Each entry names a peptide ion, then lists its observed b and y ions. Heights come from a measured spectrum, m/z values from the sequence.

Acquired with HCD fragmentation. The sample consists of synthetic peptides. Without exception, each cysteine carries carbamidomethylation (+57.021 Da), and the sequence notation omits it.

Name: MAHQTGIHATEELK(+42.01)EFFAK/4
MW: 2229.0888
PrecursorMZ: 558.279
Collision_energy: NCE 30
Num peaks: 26
147.113 18 y1
203.085 2 b2
218.150 17 y2
340.144 11 b3
365.218 18 y3
406.221 15 y6++
438.711 6 b8++
462.763 7 y7++
468.202 6 b4
474.229 9 b9++
512.287 31 y4
524.753 8 b10++
569.250 2 b5
589.275 26 b11++
626.271 2 b6
641.329 68 y5
642.330 21 y10++
653.796 100 b12++
710.338 42 b13++
739.356 6 b7
795.391 6 b14++
811.435 39 y6
859.912 6 b15++
876.414 6 b8
947.452 2 b9
1306.584 2 b12

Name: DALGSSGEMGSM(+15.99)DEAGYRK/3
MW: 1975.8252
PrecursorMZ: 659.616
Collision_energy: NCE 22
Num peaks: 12
187.071 13 b2
300.155 9 b3
357.177 3 b4
444.209 2 b5
630.771 2 y11++
695.292 2 y12++
723.378 1 y6
723.803 10 y13++
767.319 16 y14++
810.835 21 y15++
839.346 100 y16++
895.888 22 y17++

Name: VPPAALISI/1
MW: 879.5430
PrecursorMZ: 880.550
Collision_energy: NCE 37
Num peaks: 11
132.102 2 y1
197.128 100 b2
219.134 10 y2
294.181 27 b3
365.218 38 b4
436.255 77 b5
549.340 94 b6
662.424 21 b7
684.429 5 y7
749.456 2 b8
781.482 61 y8

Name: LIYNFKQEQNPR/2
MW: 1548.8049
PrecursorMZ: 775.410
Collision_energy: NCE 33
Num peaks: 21
175.119 19 y1
227.175 54 b2
272.172 35 y2
386.215 16 y3
390.239 10 b3
450.238 11 y7++
504.282 7 b4
514.273 28 y4
523.773 17 y8++
580.794 33 y9++
643.316 47 y5
651.350 4 b5
662.326 86 y10++
718.868 23 y11++
771.374 100 y6
899.469 84 y7
907.504 6 b7
1036.546 4 b8
1046.538 53 y8
1160.581 49 y9
1323.644 56 y10

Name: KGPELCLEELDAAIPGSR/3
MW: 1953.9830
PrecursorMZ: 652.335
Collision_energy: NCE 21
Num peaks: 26
208.616 7 y4++
265.158 3 y5++
319.172 2 y3
416.225 100 y4
450.251 2 y9++
464.234 4 b8++
525.303 4 b5
528.755 15 b9++
585.297 9 b10++
600.346 34 y6
642.811 39 b11++
671.383 19 y7
678.329 43 b12++
685.334 3 b6
713.848 46 b13++
770.390 7 b14++
786.410 28 y8
798.418 5 b7
899.495 3 y9
927.460 9 b8
1028.537 2 y10
1056.503 19 b9
1169.587 4 b10
1284.614 2 b11
1426.688 5 b13
1539.772 1 b14

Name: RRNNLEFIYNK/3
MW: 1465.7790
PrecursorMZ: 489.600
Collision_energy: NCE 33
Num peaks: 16
147.113 24 y1
261.156 17 y2
271.151 4 b4++
327.693 3 b5++
392.215 65 b6++
424.219 12 y3
465.749 100 b7++
522.291 89 b8++
537.303 2 y4
603.823 45 b9++
660.844 31 b10++
684.372 3 y5
783.422 3 b6
813.414 1 y6
930.490 6 b7
1043.574 3 b8